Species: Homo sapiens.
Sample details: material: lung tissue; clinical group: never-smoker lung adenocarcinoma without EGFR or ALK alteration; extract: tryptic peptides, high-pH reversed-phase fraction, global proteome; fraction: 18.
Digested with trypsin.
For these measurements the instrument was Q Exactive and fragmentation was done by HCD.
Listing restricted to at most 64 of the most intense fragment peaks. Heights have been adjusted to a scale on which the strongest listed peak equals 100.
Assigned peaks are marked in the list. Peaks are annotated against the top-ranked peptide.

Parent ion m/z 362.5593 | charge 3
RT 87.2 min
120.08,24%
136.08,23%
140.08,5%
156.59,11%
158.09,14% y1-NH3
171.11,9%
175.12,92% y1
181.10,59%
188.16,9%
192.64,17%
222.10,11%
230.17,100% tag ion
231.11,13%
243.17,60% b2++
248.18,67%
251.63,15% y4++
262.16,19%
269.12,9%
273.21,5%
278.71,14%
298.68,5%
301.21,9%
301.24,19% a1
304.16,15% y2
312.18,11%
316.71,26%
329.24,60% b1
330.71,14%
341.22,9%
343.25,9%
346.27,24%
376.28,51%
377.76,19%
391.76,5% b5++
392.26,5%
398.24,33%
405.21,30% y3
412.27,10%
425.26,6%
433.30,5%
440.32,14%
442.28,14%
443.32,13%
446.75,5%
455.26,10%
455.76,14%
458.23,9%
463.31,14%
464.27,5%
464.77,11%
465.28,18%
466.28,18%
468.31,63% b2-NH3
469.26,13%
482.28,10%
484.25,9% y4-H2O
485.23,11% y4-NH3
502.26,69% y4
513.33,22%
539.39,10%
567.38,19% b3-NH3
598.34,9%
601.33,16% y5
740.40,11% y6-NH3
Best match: [TMT6plex]-VRVPTER
Confidence in the match: 99%
Modifications: a TMT 6/10/11-plex tag on the N-terminus
Precursor error: +0.4 ppm
Intensity explained: 45%
Backbone bonds with an ion: 6 of 6
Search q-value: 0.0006
Residues the ladder does not order: none